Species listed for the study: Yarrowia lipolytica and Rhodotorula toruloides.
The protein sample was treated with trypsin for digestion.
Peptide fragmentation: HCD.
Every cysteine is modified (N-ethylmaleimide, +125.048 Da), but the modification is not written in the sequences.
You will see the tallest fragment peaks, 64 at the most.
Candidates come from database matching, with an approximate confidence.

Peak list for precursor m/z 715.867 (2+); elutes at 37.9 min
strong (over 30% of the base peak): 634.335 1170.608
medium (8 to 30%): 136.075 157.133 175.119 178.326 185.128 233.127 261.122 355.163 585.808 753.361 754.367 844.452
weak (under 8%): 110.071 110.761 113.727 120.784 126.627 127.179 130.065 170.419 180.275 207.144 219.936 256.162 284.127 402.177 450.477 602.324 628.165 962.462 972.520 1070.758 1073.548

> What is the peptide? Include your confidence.
1) YPPTQELTTPQR, probability 99%

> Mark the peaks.
136.075 → imm. Y
175.119 → y1
233.127 → a2
261.122 → b2
585.808 → y10^2
602.324 → y5
634.335 → y11^2
844.452 → y7
1073.548 → y9
1170.608 → y10

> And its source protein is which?
Phosphatidylinositol 3-kinase VPS34 (Rt10032_c06g2816, A0A511KEJ9, Rhodotorula toruloides), residues 342 to 353 (shared; other genes: 1).